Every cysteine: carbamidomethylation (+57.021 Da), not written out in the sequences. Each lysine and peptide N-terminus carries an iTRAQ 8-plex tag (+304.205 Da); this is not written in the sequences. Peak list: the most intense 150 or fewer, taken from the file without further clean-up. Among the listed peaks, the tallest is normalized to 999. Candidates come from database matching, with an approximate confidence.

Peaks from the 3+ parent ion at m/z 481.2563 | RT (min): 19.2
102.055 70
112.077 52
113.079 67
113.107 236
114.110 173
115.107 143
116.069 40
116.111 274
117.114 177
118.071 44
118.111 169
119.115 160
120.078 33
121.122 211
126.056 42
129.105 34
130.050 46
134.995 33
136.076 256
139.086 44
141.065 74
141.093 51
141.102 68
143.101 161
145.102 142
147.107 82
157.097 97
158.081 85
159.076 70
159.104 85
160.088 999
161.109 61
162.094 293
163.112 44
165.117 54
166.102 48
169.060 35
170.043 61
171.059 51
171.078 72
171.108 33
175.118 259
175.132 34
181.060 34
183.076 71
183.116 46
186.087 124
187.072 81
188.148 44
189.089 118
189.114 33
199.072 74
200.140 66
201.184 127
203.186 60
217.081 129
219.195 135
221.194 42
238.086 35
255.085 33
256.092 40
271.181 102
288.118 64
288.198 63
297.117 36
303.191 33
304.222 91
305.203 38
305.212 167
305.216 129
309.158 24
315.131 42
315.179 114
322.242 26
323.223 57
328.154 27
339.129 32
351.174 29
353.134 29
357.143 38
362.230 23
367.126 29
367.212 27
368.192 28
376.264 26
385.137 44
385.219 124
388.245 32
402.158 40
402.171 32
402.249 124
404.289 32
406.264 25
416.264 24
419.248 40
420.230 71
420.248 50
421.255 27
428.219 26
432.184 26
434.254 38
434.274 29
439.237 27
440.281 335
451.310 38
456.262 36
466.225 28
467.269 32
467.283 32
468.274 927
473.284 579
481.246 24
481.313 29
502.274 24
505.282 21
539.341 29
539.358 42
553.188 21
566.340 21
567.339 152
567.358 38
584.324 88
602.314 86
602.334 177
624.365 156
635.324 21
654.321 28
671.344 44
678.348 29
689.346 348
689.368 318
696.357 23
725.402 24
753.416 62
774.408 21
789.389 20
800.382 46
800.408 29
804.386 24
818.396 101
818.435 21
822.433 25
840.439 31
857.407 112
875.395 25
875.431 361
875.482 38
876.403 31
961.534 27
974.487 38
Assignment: YVGESEANIR (confident)
Molecular formula: C55[13C]7H100N17[15N]O21
Error: -3.1 ppm
Intensity explained: 54%
Bond coverage: 9 of 9
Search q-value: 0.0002
Protein: Vesicle-fusing ATPase (Nsf, P46460)
Residues: 294-303
Protein's organism: Mus musculus
Precursor neutral mass: 1440.747 Da
Peak identities:
102.055,imm(E)
113.107,reporter
114.110,reporter
115.107,reporter
116.111,reporter
117.114,reporter
118.111,reporter
119.115,reporter
121.122,reporter
136.076,imm(Y)
157.097,internal VG
159.076,internal GE-CO
169.060,internal GE-H2O
175.118,y1
186.087,internal AN
187.072,internal GE
189.089,internal ES-CO
199.072,internal ES-H2O
217.081,internal ES
271.181,y2-NH3
288.118,internal SEA
288.198,y2
297.117,internal EAN-H2O
305.212,intact tag
315.131,internal EAN
385.219,y3-NH3
402.249,y3
440.281,a1
456.262,y4-NH3
468.274,b1
473.284,y4
539.358,a2
567.339,b2
584.324,y5-H2O
602.334,y5
624.365,b3
671.344,y6-H2O
689.368,y6
753.416,b4
800.382,y7-H2O
818.396,y7
822.433,b5-H2O
840.439,b5
857.407,y8-H2O
875.431,y8
974.487,y9

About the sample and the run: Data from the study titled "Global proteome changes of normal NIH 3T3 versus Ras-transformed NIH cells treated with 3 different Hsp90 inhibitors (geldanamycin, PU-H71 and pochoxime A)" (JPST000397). Sample species: Mus musculus. Cell pellets after 24 h inhibitor or DMSO treatment; tryptic digestion, iTRAQ 8-plex labelling, peptide fractionation, LC-MS/MS on TripleTOF 5600, quantification with ProteinPilot. The sample: material: cultured fibroblast cells; time: 24 h treatment; medium: DMEM with 10% fetal bovine serum; mixed in run: normal NIH-3T3 and Ras-transformed NIH-3T3 cells treated with vehicle (DMSO), geldanamycin, PU-H71 or pochoxime A. The protein sample was treated with trypsin for digestion. The mass spectrometer was TripleTOF 5600.